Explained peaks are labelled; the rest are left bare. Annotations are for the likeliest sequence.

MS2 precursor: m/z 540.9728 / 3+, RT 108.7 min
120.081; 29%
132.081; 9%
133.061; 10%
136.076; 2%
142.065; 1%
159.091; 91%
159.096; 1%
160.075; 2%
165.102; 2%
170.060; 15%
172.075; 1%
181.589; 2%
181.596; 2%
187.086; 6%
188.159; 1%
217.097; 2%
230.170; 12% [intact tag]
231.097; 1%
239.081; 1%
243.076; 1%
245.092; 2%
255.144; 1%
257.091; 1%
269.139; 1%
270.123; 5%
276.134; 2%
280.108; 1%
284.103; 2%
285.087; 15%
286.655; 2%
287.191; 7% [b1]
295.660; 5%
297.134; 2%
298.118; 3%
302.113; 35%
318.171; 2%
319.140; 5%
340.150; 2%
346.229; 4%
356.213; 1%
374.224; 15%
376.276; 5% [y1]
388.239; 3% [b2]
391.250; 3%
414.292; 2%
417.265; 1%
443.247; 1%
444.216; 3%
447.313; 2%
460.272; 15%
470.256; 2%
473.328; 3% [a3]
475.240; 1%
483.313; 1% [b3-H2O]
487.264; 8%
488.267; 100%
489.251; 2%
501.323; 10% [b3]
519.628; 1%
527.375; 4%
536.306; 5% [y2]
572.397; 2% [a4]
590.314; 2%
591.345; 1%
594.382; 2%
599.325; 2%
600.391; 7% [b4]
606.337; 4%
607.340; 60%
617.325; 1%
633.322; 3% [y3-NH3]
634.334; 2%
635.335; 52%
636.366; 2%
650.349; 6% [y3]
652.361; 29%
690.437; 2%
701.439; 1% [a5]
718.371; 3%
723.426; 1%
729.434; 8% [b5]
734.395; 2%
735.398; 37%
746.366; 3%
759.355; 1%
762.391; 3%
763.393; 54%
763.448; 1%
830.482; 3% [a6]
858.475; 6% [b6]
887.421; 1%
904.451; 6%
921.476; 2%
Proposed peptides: {"(tmt)-GTLVEEINC(cam)K(tmt)": 0.90}
Modified residues: a TMT 6/10/11-plex tag on the N-terminus, carbamidomethylation on C9 and a TMT 6/10/11-plex tag on K10; Formula: C64[13C]8H123N15[15N]2O22S; Error: +0.5 ppm; Bond coverage: 9 of 9

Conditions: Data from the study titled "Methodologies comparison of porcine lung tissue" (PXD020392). The sample analysed here came from Sus scrofa domesticus. The sample: material: lung tissue; tmt mix: control and hydrogen sulfide inhalation lung samples; fraction: fraction 4. The protein sample was treated with trypsin for digestion. Note that the data were acquired on Orbitrap Fusion Lumos with HCD fragmentation.